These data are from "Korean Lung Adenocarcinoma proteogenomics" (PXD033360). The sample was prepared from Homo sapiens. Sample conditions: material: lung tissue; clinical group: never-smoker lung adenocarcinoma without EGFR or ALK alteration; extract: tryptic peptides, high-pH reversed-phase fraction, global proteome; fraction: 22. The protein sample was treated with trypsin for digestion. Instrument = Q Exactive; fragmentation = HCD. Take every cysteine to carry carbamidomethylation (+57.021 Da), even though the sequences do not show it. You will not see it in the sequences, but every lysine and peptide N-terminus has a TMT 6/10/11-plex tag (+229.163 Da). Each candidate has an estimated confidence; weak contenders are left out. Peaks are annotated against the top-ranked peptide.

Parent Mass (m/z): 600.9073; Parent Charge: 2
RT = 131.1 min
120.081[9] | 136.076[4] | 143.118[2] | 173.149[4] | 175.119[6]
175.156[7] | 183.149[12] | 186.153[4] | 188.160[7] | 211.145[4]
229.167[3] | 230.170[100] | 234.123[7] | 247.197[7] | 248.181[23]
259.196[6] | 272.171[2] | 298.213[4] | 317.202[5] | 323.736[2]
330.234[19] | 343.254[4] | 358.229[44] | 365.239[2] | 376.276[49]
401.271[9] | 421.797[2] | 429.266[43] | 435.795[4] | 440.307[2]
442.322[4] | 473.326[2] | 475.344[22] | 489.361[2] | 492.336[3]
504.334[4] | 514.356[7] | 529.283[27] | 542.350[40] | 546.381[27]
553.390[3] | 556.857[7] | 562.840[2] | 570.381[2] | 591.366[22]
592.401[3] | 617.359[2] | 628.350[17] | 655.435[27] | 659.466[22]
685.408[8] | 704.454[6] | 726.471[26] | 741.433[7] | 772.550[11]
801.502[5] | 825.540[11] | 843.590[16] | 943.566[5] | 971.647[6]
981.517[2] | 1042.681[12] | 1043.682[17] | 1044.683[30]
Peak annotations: [(376.276, "y(1)"), (475.344, "y(2)"), (546.381, "y(3)"), (659.466, "y(4)"), (330.234, "y(4)(2+)"), (772.550, "y(5)"), (843.590, "y(6)"), (358.229, "b(1)"), (429.266, "b(2)"), (542.350, "b(3)"), (655.435, "b(4)"), (726.471, "b(5)"), (825.540, "b(6)"), (401.271, "a(2)"), (514.356, "a(3)"), (298.213, "internal AIL"), (230.170, "intact tag")]
Candidates, best first:
- QAILAVK [moderate]
- QALLAVK [very weak]
I/L variants: identical fragment masses.